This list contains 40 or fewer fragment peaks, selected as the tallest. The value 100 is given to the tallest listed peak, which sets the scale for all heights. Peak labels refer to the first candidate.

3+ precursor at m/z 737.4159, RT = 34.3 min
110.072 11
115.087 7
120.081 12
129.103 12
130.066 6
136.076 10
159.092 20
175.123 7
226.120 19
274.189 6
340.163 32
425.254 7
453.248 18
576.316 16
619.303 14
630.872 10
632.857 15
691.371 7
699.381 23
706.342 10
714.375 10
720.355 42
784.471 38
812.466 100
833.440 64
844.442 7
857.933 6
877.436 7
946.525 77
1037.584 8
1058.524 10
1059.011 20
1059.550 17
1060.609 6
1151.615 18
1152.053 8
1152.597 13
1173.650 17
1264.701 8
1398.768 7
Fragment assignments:
274.189 y2
619.303 y5
720.355 y6
833.440 y7
946.525 y8
1173.650 y10
1398.768 y12
699.381 b7
812.466 b8
1037.584 b10
1151.615 b11
576.316 b11 2+
1264.701 b12
632.857 b12 2+
691.371 y12-NH3 2+
784.471 a8
226.120 PQ internal
340.163 PQN internal
453.248 IPQN internal
Peptide matches:
1) GRDLVTGIPQNIIITSEEVR (strong)
PTMs: none
Intensity explained: 71%
Backbone bonds with an ion: 9 of 19
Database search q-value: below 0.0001
Source protein: Cell shape-determining protein MreB (mreB-1, Q72DZ0)
Residues: 239-258

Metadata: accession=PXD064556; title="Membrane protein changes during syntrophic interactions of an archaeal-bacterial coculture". Species listed for the study: Nitratidesulfovibrio vulgaris str. Hildenborough and Methanococcus maripaludis S2. Experimental condition: material: whole cells; medium: CCMA medium, anaerobic, 37 °C; time: stationary phase. The protease here was trypsin. The mass spectrometer used was Orbitrap Exploris 480, with HCD as the fragmentation method.